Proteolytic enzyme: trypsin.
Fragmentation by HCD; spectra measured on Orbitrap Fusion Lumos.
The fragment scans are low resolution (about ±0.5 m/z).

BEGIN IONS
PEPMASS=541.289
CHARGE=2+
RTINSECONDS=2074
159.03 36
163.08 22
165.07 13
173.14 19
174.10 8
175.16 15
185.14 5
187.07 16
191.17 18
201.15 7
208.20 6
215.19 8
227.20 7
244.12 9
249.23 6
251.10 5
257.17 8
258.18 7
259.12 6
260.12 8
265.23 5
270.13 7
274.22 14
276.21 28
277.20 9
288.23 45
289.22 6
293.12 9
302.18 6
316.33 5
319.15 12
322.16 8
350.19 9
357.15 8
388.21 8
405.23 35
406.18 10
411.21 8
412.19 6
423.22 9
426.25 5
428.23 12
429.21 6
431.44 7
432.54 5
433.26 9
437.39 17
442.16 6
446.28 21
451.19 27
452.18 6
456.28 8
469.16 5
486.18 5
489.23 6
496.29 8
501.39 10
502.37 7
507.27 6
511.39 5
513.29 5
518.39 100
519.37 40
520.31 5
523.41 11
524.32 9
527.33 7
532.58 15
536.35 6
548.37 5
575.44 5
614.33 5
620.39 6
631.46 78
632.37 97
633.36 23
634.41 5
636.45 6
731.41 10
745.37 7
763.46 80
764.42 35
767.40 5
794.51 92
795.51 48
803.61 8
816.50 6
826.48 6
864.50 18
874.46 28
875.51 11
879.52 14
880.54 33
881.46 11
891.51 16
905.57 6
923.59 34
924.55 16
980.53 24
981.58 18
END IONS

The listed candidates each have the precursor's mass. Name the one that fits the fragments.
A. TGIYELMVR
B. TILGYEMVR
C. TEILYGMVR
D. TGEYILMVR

It's D: TGEYILMVR. b and y ions with a match: 9 for A, 6 for B, 6 for C and 13 for D.

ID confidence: firm, 99%
Fragment assignments:
- 159.03: b2
- 175.16: y1
- 257.17: y2-NH3
- 270.13: b3-H2O
- 274.22: y2
- 288.23: b3
- 388.21: y3-NH3
- 405.23: y3
- 406.18: y3 isotope
- 423.22: a4
- 433.26: b4-H2O
- 451.19: b4
- 452.18: b4 isotope
- 518.39: y4
- 519.37: y4 isotope
- 532.58: parent-H2O++
- 536.35: a5
- 631.46: y5
- 794.51: y6
- 795.51: y6 isotope
- 879.52: a8
- 905.57: y7-H2O
- 923.59: y7
- 924.55: y7 isotope
- 980.53: y8
- 981.58: y8 isotope